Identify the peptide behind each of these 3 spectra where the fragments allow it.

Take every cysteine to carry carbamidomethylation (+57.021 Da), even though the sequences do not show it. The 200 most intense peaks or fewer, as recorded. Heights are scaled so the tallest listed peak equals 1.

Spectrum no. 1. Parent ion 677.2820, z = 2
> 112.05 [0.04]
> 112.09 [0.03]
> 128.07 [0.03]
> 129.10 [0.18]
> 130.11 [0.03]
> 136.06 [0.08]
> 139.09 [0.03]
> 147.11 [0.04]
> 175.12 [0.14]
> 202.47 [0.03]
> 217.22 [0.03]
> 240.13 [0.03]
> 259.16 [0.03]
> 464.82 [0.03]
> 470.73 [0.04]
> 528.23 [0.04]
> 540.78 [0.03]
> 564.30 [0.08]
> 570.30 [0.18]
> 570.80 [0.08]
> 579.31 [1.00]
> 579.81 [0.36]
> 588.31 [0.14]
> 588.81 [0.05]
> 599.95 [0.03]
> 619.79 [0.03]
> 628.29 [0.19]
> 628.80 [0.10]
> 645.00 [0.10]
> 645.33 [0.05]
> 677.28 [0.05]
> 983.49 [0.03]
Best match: none found
Observed mass: 1352.549 Da

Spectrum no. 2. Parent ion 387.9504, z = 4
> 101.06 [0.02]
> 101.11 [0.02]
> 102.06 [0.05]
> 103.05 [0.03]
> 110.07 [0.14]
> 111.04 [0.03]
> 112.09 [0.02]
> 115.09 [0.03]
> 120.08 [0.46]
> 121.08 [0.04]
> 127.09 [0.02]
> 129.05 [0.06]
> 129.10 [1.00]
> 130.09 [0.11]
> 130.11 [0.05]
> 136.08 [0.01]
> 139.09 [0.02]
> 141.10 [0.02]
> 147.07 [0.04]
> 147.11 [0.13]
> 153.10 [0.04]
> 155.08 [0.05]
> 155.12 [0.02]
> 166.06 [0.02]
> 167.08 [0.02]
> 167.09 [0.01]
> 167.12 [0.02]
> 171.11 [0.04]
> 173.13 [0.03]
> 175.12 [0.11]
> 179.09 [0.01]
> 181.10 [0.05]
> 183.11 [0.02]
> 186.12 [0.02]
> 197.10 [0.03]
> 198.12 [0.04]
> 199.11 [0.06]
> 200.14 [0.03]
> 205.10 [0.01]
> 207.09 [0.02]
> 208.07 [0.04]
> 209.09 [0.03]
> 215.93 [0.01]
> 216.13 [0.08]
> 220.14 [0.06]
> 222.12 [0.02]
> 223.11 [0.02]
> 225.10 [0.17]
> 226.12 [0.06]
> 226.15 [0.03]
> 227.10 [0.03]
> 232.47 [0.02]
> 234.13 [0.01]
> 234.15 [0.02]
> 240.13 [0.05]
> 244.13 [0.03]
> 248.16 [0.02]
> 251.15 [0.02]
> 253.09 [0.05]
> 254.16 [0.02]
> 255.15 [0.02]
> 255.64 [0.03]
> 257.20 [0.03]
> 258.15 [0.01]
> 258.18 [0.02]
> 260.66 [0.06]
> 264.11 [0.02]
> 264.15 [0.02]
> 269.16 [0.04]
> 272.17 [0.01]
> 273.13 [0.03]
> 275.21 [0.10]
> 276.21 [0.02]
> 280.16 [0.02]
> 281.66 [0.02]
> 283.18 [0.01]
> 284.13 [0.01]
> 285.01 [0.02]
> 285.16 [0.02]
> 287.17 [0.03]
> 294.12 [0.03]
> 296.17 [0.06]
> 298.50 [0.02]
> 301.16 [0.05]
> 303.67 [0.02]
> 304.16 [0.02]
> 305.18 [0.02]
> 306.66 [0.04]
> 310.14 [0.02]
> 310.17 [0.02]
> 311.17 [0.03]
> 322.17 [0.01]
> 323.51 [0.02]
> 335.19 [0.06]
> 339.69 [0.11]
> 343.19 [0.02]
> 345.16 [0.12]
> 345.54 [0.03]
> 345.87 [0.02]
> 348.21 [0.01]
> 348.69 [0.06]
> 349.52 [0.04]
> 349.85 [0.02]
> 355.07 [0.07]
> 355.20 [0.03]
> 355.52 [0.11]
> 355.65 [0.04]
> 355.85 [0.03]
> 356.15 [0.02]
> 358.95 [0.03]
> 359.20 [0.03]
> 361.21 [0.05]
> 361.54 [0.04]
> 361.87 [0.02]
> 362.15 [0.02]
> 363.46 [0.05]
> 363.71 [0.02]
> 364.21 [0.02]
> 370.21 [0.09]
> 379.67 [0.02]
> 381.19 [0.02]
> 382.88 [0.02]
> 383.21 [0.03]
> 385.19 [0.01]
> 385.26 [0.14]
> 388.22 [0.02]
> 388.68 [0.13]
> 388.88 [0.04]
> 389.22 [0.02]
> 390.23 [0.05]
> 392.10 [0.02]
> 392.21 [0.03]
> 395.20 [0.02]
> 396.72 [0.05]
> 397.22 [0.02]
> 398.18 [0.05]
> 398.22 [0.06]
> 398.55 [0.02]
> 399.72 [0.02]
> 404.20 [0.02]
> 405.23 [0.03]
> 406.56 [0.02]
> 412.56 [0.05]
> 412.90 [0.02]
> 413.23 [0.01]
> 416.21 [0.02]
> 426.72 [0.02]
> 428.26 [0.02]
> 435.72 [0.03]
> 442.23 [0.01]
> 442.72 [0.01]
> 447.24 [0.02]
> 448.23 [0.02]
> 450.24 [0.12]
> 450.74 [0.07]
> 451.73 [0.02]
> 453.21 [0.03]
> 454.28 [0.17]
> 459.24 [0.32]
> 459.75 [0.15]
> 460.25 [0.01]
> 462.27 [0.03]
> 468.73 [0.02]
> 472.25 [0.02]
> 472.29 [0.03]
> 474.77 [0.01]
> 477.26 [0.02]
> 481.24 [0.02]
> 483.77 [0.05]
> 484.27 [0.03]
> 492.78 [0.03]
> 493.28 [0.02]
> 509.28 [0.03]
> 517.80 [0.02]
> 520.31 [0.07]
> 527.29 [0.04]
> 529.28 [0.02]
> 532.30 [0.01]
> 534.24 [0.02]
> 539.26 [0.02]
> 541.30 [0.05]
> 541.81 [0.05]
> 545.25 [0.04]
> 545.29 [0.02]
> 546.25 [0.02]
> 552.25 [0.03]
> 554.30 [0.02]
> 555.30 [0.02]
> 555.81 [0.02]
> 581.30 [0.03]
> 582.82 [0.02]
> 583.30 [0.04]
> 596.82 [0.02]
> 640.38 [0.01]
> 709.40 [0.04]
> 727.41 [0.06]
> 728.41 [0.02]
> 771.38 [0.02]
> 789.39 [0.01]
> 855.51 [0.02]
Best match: SKAT[Phospho]PEKSLHDKK (confidence 95%)
Calculated mass: 1547.7709 Da
Precursor error: +1.0 ppm
Intensity explained: 33%
From protein: DNA topoisomerase 2-beta (TOP2B, Q02880)
Taxon: Homo sapiens
Observed mass: 1547.772 Da
Stretches of unproven order: S1-K2
Ion assignments: 147.11 y1; 275.21 y2; 390.23 y3; 527.29 y4; 264.15 y4 2+; 640.38 y5; 727.41 y6; 855.51 y7; 428.26 y7 2+; 492.78 y8 2+; 541.30 y9 2+; 361.21 y9 3+; 216.13 b2; 287.17 b3; 129.10 y1-H2O; 130.09 y1-NH3; 257.20 y2-H2O; 258.18 y2-NH3; 509.28 y4-H2O; 255.15 y4-H2O 2+; 709.40 y6-H2O; 355.20 y6-H2O 2+; 483.77 y8-H2O 2+; 532.30 y9-H2O 2+; 582.82 y10-H3PO4 2+; 198.12 b2-H2O; 199.11 b2-NH3; 269.16 b3-H2O; 370.21 b4-H3PO4; 234.13 b5-H3PO4 2+; 363.46 precursor-H3PO4 4+; 381.19 internal-HDK; 442.23 internal-PEKS; 453.21 internal-SLHD; 101.11 imm. K; 102.06 imm. E; 110.07 imm. H; 130.11 y1-H2O isotope; 276.21 y2 isotope; 361.54 y9 3+ isotope; 361.87 y9 3+ 2nd isotope; 363.71 precursor-H3PO4 4+ isotope; 484.27 y8-H2O 2+ isotope; 493.28 y8 2+ isotope; 541.81 y9 2+ isotope; 728.41 y6 isotope

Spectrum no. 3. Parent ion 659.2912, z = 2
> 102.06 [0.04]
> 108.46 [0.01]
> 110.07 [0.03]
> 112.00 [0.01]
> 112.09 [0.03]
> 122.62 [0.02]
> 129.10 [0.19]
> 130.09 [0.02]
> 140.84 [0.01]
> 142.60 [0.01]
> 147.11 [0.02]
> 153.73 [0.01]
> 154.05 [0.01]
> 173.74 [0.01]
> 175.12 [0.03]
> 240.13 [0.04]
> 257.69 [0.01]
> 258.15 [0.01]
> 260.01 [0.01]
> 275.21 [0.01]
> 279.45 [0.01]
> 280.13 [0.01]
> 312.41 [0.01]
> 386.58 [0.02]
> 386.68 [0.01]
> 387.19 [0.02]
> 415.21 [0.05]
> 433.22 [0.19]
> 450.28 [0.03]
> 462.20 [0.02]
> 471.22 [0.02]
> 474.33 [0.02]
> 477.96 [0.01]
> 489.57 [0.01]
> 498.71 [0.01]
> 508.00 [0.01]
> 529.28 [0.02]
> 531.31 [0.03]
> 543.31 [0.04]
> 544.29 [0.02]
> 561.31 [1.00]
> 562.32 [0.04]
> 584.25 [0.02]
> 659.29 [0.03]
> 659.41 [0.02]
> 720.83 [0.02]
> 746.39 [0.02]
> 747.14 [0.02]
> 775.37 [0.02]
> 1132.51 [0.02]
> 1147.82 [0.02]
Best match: unassigned
Observed mass: 1316.568 Da

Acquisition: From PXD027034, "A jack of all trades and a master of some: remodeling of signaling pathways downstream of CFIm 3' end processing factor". The specimen is from Homo sapiens. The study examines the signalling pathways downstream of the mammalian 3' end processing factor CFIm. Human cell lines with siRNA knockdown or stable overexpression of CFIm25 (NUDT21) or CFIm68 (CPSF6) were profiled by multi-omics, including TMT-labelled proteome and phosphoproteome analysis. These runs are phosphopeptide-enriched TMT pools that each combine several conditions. Mass spectrometer used: Q Exactive HF.